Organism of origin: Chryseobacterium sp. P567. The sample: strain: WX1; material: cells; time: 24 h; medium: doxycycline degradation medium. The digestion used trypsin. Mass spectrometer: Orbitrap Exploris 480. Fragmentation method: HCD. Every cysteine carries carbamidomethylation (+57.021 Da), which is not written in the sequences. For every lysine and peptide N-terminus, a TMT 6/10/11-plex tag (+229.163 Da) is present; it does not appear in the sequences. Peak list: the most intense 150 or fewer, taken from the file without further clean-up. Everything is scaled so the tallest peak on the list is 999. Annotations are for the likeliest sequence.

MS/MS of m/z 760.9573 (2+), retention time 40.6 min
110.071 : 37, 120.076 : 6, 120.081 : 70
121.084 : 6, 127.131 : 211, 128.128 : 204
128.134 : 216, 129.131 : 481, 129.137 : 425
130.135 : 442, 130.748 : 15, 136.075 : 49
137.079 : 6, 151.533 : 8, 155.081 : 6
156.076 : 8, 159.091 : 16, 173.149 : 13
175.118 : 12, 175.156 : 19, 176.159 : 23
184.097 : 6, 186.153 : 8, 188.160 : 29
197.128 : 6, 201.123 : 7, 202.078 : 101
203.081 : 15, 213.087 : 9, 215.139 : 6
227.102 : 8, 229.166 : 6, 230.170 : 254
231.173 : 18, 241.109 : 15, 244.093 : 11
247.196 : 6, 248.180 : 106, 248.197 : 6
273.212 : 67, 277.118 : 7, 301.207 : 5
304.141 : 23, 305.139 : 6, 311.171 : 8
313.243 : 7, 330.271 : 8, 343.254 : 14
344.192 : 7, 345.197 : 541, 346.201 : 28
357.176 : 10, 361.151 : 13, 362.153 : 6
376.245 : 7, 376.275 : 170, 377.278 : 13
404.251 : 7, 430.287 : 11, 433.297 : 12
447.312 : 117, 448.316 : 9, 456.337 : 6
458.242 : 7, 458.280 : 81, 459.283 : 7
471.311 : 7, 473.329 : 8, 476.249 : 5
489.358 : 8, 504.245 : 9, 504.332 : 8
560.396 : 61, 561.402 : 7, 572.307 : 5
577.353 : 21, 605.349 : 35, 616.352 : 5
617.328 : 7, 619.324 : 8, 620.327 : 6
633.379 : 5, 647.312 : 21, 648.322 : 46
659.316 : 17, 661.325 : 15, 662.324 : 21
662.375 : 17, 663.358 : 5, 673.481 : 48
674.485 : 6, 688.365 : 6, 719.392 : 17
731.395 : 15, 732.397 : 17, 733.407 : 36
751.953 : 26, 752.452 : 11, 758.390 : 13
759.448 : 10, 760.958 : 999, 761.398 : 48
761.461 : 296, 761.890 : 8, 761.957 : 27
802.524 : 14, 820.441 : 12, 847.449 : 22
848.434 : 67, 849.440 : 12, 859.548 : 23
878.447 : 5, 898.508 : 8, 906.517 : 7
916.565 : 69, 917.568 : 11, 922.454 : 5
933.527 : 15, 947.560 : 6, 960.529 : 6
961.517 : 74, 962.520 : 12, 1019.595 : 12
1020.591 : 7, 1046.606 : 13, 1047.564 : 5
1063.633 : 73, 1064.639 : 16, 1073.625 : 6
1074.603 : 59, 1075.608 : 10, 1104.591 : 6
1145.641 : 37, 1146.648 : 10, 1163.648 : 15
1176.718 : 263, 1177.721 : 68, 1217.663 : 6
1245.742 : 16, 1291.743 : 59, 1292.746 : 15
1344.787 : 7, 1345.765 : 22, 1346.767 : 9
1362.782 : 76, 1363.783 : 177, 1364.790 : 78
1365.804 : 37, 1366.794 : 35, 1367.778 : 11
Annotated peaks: y1 at 376.28, y2 at 447.31, y3 at 560.40, y4 at 673.48, y5 at 802.52, y6 at 859.55, y7 at 916.57, y8 at 1063.63, y9 at 1176.72, b1 at 345.20, b2 at 458.28, b3 at 605.35, b4 at 662.38, b5 at 719.39, b6 at 848.43, b7 at 961.52, b8 at 1074.60, b9 at 1145.64, y8-NH3 at 1046.61, a2 at 430.29, a3 at 577.35, a6 at 820.44, a7 at 933.53, precursor-H2O^2 at 751.95, precursor^2 at 760.96, int. GGE at 244.09, int. GGEL at 357.18, imm. F at 120.08, whole tag at 230.17, tag reporter at 127.13, tag reporter at 128.13, tag reporter at 128.13, tag reporter at 129.13, tag reporter at 129.14, tag reporter at 130.14, imm. F M+1 at 121.08, whole tag M+1 at 231.17, b1 M+1 at 346.20, y1 M+1 at 377.28, y2 M+1 at 448.32, b2 M+1 at 459.28, y3 M+1 at 561.40, y4 M+1 at 674.49, precursor-H2O^2 M+1 at 752.45, precursor^2 M+1 at 761.46, precursor^2 M+2 at 761.96, b6 M+1 at 849.44, y7 M+1 at 917.57, b7 M+1 at 962.52, y8 M+1 at 1064.64, b8 M+1 at 1075.61, b9 M+1 at 1146.65, y9 M+1 at 1177.72
Top candidate: N[+0.9840]LFGGELLAK - 99%
Elemental formula: C65[13C]8H119N13[15N]2O19 | Matched intensity: 76% | Residues the ladder does not order: none